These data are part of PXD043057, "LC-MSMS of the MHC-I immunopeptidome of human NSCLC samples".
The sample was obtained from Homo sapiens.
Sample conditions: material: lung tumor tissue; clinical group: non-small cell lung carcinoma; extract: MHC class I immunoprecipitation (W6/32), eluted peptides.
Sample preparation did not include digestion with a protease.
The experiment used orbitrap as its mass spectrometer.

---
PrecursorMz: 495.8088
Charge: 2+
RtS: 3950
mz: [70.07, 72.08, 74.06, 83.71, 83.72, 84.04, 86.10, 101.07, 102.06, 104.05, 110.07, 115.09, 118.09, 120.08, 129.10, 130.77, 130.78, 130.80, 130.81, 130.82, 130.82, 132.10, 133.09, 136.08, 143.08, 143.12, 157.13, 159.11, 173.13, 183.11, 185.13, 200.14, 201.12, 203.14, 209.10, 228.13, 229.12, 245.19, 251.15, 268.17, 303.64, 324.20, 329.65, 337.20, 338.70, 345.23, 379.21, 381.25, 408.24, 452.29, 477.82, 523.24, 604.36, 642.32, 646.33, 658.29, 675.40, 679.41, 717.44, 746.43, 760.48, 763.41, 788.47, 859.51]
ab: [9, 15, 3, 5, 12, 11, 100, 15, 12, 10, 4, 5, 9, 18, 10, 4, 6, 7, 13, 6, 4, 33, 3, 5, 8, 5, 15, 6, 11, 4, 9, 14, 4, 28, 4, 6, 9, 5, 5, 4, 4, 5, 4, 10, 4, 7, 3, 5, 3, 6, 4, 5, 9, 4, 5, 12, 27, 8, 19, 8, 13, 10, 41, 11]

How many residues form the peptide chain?
Peptide length = 10 residues.

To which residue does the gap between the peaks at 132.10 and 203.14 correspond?
Gap 71.04: alanine (A), residue mass 71.04.

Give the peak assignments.
132.10: y1
203.14: y2
337.20: b3
604.36: b6
717.44: b7
788.47: b8
859.51: b9
185.13: y2-H2O
760.48: a8
268.17: int PGL
381.25: int PGLI
452.29: int PGLIA
70.07: immonium P
86.10: immonium L/I
110.07: immonium H

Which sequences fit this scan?
KHAPGLIAAL [0.95]